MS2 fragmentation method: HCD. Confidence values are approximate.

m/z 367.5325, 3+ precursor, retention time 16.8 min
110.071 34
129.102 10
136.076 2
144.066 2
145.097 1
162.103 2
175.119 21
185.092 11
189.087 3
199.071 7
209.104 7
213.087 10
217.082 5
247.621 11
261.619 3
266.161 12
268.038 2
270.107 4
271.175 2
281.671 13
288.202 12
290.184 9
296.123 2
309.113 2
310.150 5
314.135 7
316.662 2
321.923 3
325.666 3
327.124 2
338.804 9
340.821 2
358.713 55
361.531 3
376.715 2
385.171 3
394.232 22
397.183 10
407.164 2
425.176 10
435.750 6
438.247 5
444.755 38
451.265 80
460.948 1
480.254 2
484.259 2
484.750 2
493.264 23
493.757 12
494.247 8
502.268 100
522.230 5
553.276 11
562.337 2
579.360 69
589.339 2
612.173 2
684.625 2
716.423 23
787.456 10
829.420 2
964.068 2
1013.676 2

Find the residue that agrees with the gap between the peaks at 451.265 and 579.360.
The peaks are 128.095 apart, matching lysine (K) with residue mass 128.095.

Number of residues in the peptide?
9 residues long.

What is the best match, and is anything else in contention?
PDTAHKYLR
Reliability: 0.99

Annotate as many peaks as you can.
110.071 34 imm H
129.102 10 unknown
136.076 2 imm Y
144.066 2 unknown
145.097 1 unknown
162.103 2 unknown
175.119 21 y1
185.092 11 a2
189.087 3 int. DT-CO
199.071 7 int. DT-H2O
209.104 7 int. AH
213.087 10 b2
217.082 5 int. DT
247.621 11 unknown
261.619 3 b5++
266.161 12 int. HK
268.038 2 unknown
270.107 4 unknown
271.175 2 y2-NH3
281.671 13 y4-NH3++
288.202 12 y2
290.184 9 y4++
296.123 2 b3-H2O
309.113 2 unknown
310.150 5 int. TAH
314.135 7 b3
316.662 2 b6-H2O++
321.923 3 unknown
325.666 3 b6++
327.124 2 unknown
338.804 9 unknown
340.821 2 unknown
358.713 55 y5++
361.531 3 precursor-H2O+++
376.715 2 unknown
385.171 3 b4
394.232 22 y6++
397.183 10 unknown
407.164 2 unknown
425.176 10 int. DTAH
435.750 6 y7-H2O++
438.247 5 int. TAHK
444.755 38 y7++
451.265 80 y3
460.948 1 unknown
480.254 2 unknown
484.259 2 unknown
484.750 2 unknown
493.264 23 y8-H2O++
493.757 12 y8-NH3++
494.247 8 unknown
502.268 100 y8++
522.230 5 b5
553.276 11 unknown
562.337 2 y4-NH3
579.360 69 y4
589.339 2 unknown
612.173 2 unknown
684.625 2 unknown
716.423 23 y5
787.456 10 y6
829.420 2 unknown
964.068 2 unknown
1013.676 2 unknown

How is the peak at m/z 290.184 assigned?
m/z 290.184 corresponds to y4++, i.e. the last 4 residues (KYLR), charge 2+.

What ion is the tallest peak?
That peak, m/z 502.268, is y8++: the last 8 residues (DTAHKYLR), charge 2+.

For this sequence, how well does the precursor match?
Referenced to the computed m/z of 367.5331, the error is -1.6 ppm.